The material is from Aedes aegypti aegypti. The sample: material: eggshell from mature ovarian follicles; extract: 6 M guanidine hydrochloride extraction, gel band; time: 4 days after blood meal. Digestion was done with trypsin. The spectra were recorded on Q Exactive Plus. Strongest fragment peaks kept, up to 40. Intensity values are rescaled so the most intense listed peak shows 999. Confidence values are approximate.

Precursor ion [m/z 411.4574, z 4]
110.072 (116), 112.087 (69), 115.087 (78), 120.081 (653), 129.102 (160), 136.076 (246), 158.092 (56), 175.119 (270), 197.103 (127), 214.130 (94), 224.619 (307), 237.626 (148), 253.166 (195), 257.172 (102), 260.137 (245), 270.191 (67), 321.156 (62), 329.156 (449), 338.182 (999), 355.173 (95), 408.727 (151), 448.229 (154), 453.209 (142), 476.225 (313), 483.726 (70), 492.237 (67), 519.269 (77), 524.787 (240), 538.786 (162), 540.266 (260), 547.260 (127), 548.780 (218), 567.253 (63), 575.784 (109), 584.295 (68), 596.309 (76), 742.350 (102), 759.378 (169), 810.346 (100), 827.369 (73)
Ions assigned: y1 (175.119); y2 (338.182); y3 (453.209); y4 (567.253); y6 (827.369); y7++ (492.237); y8++ (548.780); y9++ (584.295); b2 (214.130); b3 (329.156); b4 (476.225); b5 (547.260); b7++ (408.727); b9++ (538.786); y1-NH3 (158.092); y2-NH3 (321.156); y6-NH3 (810.346); y7-NH3++ (483.726); y8-NH3++ (540.266); y9-NH3++ (575.784); b2-NH3 (197.103); a4 (448.229); a5 (519.269); LR internal (270.191); immonium R-NH3 (112.087); immonium F (120.081); immonium Y (136.076)
Top hit: GRDFALRPYNDYR 99%
Modified residues: none | Monoisotopic mass: 1641.8012 Da | Precursor mass error: -0.4 ppm | Intensity explained: 72% | Cleavages seen: 10 of 12 | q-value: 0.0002